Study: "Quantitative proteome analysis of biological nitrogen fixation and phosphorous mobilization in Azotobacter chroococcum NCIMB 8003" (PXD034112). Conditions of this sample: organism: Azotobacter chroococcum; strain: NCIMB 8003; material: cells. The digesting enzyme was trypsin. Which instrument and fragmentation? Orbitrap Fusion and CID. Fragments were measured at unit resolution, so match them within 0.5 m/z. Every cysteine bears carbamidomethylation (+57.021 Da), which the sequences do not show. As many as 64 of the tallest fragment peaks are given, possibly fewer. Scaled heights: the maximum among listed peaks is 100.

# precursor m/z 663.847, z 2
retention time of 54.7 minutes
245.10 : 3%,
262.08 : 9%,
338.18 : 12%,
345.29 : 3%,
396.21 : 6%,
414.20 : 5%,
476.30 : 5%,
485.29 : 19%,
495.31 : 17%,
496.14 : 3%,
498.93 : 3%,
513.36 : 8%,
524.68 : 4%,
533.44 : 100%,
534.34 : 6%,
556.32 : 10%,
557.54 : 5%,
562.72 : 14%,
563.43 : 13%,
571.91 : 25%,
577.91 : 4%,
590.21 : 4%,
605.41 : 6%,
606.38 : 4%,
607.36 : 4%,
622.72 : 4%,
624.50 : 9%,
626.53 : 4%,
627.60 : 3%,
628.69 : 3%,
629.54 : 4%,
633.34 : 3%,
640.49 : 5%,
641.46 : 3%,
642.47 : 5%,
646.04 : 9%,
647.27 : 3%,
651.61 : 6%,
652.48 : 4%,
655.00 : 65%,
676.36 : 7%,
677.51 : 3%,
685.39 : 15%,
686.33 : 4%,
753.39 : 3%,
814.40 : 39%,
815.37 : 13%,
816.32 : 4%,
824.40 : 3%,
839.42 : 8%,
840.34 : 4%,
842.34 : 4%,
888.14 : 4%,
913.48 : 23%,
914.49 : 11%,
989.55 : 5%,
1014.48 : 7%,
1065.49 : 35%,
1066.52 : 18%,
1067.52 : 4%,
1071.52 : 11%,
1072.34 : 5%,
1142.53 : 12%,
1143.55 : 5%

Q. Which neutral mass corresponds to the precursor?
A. It comes to 1325.679 Da, via (m/z − 1.00728) × 2.

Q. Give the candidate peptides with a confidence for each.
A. LAAGTVEEAFYR (confidence 99%)

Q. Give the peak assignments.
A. 338.18 y2, 396.21 b5-H2O, 414.20 b5, 485.29 y3, 495.31 b6-H2O, 496.14 b6-H2O M+1, 513.36 b6, 556.32 y4, 571.91 y10++, 607.36 y11++, 624.50 b7-H2O, 642.47 b7, 655.00 precursor-H2O++, 685.39 y5, 686.33 y5 M+1, 753.39 b8-H2O, 814.40 y6, 815.37 y6 M+1, 824.40 b9-H2O, 842.34 b9, 913.48 y7, 914.49 y7 M+1, 989.55 b10, 1014.48 y8, 1071.52 y9, 1072.34 y9 M+1, 1142.53 y10, 1143.55 y10 M+1

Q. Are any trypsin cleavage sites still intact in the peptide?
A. Zero.

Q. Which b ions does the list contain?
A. b5, b6, b7, b9 and b10.